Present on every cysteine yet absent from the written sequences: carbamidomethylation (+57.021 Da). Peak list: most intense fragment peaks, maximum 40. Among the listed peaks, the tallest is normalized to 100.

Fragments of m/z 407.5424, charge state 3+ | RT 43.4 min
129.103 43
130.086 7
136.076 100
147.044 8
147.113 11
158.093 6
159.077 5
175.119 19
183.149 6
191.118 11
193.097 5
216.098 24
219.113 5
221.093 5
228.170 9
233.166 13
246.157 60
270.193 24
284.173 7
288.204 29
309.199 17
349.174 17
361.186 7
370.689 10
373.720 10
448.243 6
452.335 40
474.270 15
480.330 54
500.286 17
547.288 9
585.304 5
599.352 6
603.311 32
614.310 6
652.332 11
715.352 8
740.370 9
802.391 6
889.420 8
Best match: LFASSTCGLHK
Confidence: very likely, 90%
Modified residues: only the fixed ones | Formula: C53H85N15O16S | Share of listed intensity explained: 18% | Bonds covered: 6 of 10 | Precursor neutral mass: 1219.605 Da | Order not fixed by the main ion series: L1-A3, C7-L9
Identified fragments: 129.103 (y1-H2O); 130.086 (y1-NH3); 147.113 (y1); 233.166 (a2); 284.173 (y2); 349.174 (y6-H2O++); 614.310 (y5); 715.352 (y6); 802.391 (y7); 889.420 (y8)

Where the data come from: Material from Bombyx mori was analysed. Sample conditions: material: whole animal; time: pupa, day 3 post-pupation; stage: pupa. Enzymatic digestion was performed using trypsin. Fragmentation was carried out by HCD, with Orbitrap Exploris 480 as the instrument.